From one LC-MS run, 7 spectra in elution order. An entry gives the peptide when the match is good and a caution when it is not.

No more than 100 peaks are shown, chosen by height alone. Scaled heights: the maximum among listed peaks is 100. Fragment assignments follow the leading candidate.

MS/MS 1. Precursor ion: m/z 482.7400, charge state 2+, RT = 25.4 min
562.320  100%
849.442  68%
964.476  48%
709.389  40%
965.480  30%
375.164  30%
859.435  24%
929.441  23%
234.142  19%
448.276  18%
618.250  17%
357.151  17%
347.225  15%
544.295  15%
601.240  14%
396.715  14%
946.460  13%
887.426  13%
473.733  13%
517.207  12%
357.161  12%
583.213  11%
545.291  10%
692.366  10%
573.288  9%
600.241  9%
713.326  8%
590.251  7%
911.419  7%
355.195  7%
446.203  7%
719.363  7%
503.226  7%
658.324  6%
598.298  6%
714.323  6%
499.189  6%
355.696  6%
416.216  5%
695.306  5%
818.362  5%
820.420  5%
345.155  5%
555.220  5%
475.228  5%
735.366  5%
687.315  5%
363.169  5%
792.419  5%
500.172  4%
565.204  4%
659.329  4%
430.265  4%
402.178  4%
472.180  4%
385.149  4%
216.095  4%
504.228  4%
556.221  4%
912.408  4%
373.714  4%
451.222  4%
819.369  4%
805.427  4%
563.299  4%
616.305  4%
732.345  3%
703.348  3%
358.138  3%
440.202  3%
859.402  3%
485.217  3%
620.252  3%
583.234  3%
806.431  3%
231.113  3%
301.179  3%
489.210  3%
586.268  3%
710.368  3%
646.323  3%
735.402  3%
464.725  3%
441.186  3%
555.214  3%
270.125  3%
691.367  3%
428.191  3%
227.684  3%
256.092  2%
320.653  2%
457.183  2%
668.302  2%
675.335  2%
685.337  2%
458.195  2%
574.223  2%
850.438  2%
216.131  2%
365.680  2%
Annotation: 216.131 = y2-H2O+ | 231.113 = internal-T[Dehydrated]F | 234.142 = y2+ | 256.092 = b3+ | 345.155 = internal-T[Dehydrated]FN | 347.225 = y3+ | 355.195 = y6++ | 355.696 = y6++ isotope | 385.149 = b4-H2O+ | 396.715 = y7++ | 402.178 = internal-GT[Dehydrated]FN | 416.216 = y8-H2O++ | 430.265 = y4-H2O+ | 446.203 = internal-T[Dehydrated]FNT | 448.276 = y4+ | 473.733 = precursor-H2O++ | 489.210 = a5+ | 499.189 = b5-H2O+ | 500.172 = b5-NH3+ | 517.207 = b5+ | 545.291 = y5-NH3+ | 562.320 = y5+ | 590.251 = a6+ | 600.241 = b6-H2O+ | 618.250 = b6+ | 691.367 = y6-H2O+ | 692.366 = y6-NH3+ | 709.389 = y6+ | 713.326 = b7-H2O+ | 714.323 = b7-H2O+ isotope | 792.419 = y7+ | 818.362 = b8+ | 819.369 = b8+ isotope | 849.442 = y8+ | 850.438 = y8+ isotope | 964.476 = precursor+ | 965.480 = precursor+ isotope
Possible sequences:
  DGT[Dehydrated]FNTLSK (high)

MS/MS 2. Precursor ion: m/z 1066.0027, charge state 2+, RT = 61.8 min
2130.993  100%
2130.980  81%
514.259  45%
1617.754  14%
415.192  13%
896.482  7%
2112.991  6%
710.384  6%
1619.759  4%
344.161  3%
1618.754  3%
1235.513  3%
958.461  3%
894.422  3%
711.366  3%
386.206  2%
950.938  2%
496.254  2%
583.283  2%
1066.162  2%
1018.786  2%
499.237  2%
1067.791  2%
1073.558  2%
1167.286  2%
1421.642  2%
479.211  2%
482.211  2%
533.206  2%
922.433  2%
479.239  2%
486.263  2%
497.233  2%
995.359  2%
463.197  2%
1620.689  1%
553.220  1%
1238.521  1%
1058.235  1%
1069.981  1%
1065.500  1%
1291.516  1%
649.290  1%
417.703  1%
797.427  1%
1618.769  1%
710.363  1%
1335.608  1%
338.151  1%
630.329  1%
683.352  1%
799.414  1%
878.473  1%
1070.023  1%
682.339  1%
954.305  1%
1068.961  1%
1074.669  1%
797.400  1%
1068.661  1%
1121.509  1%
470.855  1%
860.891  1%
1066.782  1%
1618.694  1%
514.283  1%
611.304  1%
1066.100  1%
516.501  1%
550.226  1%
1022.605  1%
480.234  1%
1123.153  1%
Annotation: 344.161 = b3+ | 415.192 = b4+ | 496.254 = b5-H2O+ | 497.233 = b5-NH3+ | 514.259 = b5+ | 533.206 = y4-NH3+ | 550.226 = y4+ | 611.304 = b6+ | 649.290 = y5+ | 710.384 = b7+ | 797.427 = b8+ | 878.473 = b9-H2O+ | 894.422 = y17++ | 896.482 = b9+ | 958.461 = y18++ | 1235.513 = y11+ | 1421.642 = y13+ | 1617.754 = y15+ | 1618.754 = y15+ isotope | 1618.769 = y15+ isotope | 1619.759 = y15+ 2nd isotope | 2130.993 = precursor+
Possible sequences:
  SQQAVPVSVN[Deamidated]GGDEIVEMDR (moderate)

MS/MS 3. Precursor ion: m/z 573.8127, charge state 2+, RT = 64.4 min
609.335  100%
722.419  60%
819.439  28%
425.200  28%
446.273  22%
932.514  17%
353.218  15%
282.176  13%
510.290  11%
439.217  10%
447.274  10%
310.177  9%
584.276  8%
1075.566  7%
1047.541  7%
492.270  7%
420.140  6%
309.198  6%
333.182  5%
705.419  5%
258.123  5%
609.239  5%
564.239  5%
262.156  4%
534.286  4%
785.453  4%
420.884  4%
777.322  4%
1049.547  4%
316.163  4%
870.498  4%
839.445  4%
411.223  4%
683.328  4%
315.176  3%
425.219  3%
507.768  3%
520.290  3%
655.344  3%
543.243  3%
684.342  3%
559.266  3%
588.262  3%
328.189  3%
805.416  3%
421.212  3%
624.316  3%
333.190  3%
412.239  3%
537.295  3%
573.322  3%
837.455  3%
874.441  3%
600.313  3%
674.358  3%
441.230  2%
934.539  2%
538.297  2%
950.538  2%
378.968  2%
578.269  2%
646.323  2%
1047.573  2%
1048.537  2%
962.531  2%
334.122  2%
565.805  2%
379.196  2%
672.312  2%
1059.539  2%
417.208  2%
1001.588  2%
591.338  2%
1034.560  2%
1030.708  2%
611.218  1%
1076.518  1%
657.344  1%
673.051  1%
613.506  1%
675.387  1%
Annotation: 262.156 = y2+ | 282.176 = a3+ | 310.177 = b3+ | 315.176 = y3-H2O+ | 316.163 = y3-NH3+ | 333.190 = y3+ | 425.200 = b4+ | 439.217 = internal-N[Ammonia-loss]LDI | 446.273 = y4+ | 447.274 = y4+ isotope | 609.335 = y5+ | 683.328 = b6-H2O+ | 722.419 = y6+ | 819.439 = y7-H2O+ | 837.455 = y7+ | 932.514 = y8-H2O+ | 950.538 = y8+ | 1047.541 = y9+ | 1048.537 = y9+ isotope
Possible sequences:
  VN[Ammonia-loss]LDIYLASR (moderate)

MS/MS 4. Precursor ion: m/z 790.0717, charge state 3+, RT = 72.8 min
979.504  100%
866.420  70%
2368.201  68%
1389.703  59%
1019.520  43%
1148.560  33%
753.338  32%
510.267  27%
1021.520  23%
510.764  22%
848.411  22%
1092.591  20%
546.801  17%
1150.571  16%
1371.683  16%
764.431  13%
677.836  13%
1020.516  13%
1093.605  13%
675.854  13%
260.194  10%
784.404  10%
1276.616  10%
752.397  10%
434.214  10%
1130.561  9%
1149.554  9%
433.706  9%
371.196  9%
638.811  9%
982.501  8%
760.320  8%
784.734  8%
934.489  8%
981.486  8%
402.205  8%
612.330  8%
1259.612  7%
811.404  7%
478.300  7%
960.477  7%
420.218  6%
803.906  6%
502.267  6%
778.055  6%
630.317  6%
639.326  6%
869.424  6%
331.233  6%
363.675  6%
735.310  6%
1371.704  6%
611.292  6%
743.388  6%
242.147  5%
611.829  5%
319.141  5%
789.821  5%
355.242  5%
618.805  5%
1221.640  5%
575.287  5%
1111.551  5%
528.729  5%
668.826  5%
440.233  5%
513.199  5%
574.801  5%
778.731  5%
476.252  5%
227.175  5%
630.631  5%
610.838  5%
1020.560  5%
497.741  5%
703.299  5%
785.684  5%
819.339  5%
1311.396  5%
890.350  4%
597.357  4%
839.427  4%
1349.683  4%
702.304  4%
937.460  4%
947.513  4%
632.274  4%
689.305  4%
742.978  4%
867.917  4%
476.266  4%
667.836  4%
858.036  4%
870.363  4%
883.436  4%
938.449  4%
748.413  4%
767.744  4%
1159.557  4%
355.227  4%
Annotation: 227.175 = internal-LI | 260.194 = y2+ | 331.233 = y3+ | 371.196 = internal-LQE | 433.706 = b8++ | 440.233 = y8++ | 478.300 = y4+ | 510.267 = y10++ | 510.764 = y10++ isotope | 546.801 = b10++ | 610.838 = b11++ | 638.811 = y12++ | 735.310 = b7-H2O+ | 743.388 = y14-NH3++ | 753.338 = b7+ | 764.431 = y7+ | 784.404 = precursor-NH3+++ | 784.734 = precursor-NH3+++ isotope | 848.411 = b8-H2O+ | 866.420 = b8+ | 937.460 = b18-NH3++ | 979.504 = b9+ | 1019.520 = y10+ | 1020.516 = y10+ isotope | 1092.591 = b10+ | 1111.551 = b21++ | 1130.561 = y11-H2O+ | 1148.560 = y11+ | 1149.554 = y11+ isotope | 1259.612 = y12-NH3+ | 1276.616 = y12+ | 1349.683 = b12+ | 1371.683 = y13-H2O+ | 1389.703 = y13+ | 2368.201 = precursor+
Possible sequences:
  EAMGHNLIILQEGT[Dehydrated]DQSAFALK (moderate)
  EAMGHNLIILQEGTD[Dehydrated]QSAFALK (very low)
Too few site-determining ions to place the modification firmly.

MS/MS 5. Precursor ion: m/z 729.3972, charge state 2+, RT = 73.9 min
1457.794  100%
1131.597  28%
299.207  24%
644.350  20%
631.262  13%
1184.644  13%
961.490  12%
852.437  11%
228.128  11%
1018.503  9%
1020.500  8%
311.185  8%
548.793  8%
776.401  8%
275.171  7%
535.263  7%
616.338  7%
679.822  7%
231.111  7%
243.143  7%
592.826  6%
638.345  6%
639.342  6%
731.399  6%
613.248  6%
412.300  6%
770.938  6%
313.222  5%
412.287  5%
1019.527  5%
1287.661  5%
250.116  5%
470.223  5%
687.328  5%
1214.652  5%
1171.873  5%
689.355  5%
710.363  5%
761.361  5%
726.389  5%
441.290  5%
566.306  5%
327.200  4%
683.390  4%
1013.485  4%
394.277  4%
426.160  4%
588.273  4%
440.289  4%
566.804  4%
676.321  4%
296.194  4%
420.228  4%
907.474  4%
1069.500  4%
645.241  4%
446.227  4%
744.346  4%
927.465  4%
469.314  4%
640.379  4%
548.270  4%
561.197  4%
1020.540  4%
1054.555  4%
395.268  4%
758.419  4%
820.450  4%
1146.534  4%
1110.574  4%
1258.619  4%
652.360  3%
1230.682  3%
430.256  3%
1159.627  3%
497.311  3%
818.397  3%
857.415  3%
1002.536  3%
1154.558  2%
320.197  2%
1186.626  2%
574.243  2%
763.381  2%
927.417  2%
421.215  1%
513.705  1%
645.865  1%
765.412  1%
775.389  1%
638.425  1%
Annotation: 275.171 = y2+ | 299.207 = a4+ | 327.200 = b4+ | 440.289 = b5+ | 469.314 = a6+ | 497.311 = b6+ | 566.306 = y9++ | 566.804 = y9++ isotope | 574.243 = internal-WHSY | 638.345 = y5+ | 644.350 = y11++ | 683.390 = b7+ | 820.450 = b8+ | 907.474 = b9+ | 961.490 = y7+ | 1018.503 = y8+ | 1131.597 = y9+ | 1230.682 = y10+ | 1287.661 = y11+ | 1457.794 = precursor+
Possible sequences:
  GLGVLGWHSYLQK (very high)

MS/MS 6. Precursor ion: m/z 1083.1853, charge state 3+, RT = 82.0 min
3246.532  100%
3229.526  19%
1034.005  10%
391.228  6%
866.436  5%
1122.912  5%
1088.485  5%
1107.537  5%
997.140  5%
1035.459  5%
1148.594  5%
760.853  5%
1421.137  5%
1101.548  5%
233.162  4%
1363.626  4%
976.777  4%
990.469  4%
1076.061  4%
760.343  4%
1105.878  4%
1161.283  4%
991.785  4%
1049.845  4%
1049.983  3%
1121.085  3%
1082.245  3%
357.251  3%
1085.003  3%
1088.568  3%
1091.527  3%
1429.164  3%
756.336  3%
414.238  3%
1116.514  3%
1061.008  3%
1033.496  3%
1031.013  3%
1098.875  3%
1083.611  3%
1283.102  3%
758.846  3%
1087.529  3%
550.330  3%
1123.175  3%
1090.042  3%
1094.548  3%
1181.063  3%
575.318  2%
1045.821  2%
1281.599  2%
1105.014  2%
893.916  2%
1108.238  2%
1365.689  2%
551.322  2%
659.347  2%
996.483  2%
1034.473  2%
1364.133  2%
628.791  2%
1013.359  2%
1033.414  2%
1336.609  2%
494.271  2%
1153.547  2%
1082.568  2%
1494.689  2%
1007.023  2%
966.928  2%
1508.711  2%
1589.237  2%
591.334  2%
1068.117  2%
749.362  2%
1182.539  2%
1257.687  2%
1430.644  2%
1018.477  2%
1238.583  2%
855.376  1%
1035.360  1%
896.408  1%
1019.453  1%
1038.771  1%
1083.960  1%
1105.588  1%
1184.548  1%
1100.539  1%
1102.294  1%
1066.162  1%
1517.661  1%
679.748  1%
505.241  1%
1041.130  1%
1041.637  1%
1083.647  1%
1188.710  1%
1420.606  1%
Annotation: 233.162 = a2+ | 391.228 = y3+ | 505.241 = b4-NH3+ | 628.791 = y10++ | 758.846 = y12++ | 866.436 = b14++ | 996.483 = b16++ | 1034.005 = y17++ | 1034.473 = b8+ | 1061.008 = b17-H2O++ | 1107.537 = y18++ | 1181.063 = y19++ | 1238.583 = y20++ | 1363.626 = y22++ | 1364.133 = y22++ isotope | 1429.164 = b23++
Possible sequences:
  IFFNYSDFFPN[Deamidated]KPIPYFNTC[Carbamidomethyl]DDIPFK (moderate)

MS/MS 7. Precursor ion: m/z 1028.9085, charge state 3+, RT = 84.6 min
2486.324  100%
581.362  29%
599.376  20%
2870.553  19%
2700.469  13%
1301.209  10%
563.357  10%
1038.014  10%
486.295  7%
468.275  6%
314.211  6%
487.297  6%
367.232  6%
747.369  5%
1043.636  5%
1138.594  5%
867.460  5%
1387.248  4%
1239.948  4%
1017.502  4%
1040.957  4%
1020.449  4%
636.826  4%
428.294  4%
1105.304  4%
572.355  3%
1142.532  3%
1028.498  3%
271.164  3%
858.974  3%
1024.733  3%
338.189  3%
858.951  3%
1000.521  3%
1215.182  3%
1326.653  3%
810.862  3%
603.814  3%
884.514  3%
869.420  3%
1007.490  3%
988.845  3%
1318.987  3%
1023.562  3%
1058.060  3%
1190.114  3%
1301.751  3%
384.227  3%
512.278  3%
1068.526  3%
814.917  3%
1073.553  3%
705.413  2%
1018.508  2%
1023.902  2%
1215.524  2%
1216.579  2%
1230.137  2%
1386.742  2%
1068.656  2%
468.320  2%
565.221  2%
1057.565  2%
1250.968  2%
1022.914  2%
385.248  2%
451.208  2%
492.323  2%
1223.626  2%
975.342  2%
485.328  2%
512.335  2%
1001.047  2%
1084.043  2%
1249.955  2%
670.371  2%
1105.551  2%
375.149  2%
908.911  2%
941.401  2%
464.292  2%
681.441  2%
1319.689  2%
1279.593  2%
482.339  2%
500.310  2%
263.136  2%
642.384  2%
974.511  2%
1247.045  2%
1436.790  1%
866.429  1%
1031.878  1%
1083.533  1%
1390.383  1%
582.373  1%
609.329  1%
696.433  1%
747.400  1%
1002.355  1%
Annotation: 314.211 = b3+ | 367.232 = b4-H2O+ | 385.248 = b4+ | 468.275 = b5-H2O+ | 486.295 = b5+ | 581.362 = b6-H2O+ | 599.376 = b6+ | 609.329 = y5+ | 696.433 = b7+ | 1000.521 = y19++ | 1022.914 = precursor-H2O+++ | 1023.562 = b20-NH3++ | 1138.594 = y21++ | 2486.324 = y23+ | 2700.469 = y25+ | 2870.553 = y27+
Possible sequences:
  TLVATLPLYLNALTGN[Deamidated]GVHLVTVNDYLAK (low)
  TLVATLPLYLNALTGNGVHLVTVN[Deamidated]DYLAK (very low)
  TLVATLPLYLN[Deamidated]ALTGNGVHLVTVNDYLAK (very low)
Too few site-determining ions to place the modification firmly.

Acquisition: Organism(s): Flavobacterium johnsoniae. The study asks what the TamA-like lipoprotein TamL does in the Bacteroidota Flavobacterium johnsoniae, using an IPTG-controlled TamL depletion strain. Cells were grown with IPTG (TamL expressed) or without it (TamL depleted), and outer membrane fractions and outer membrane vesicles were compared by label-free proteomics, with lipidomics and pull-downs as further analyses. The protease used was trypsin. MS instrument: timsTOF Pro.